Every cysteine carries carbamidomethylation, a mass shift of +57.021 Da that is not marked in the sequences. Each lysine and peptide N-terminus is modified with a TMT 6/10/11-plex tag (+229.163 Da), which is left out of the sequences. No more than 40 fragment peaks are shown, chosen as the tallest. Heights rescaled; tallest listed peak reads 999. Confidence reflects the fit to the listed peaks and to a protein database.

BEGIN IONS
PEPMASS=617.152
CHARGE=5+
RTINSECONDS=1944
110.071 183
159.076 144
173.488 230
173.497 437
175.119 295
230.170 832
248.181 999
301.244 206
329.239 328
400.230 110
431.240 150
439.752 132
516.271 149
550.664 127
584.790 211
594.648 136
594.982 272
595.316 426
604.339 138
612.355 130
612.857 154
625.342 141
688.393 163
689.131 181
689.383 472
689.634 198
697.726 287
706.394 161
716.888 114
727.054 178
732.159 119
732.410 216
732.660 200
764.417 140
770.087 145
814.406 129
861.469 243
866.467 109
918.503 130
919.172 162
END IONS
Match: VPASQPRPETKPESQIPPQRPQR
Estimated confidence: probable, 90%
Modified residues: only the fixed ones | Formula: C129[13C]8H227N39[15N]2O39 | Monoisotopic mass: 3080.7249 Da | Matched intensity: 35% | Measured neutral mass: 3080.724 Da | Residues the ladder does not order: P2-R7, P8-K11, P12-Q15, P17-R20, P21-Q22
Peak annotations:
  175.119 y(1) +R
  400.230 y(3) +PQ
  439.752 y(7)++
  716.888 y(12)++
  706.394 y(16)+++
  918.503 y(22)+++
  329.239 b(1) +V
  550.664 b(11)+++
  697.726 b(15)+++
  764.417 y(6)-NH3
  861.469 y(7)-NH3
  431.240 y(7)-NH3++
  301.244 a(1)
  230.170 cleaved tag

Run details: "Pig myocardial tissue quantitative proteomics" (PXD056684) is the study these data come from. Sample organism: Sus scrofa domesticus. Enzyme used for proteolysis: trypsin. Acquired on Orbitrap Fusion with HCD.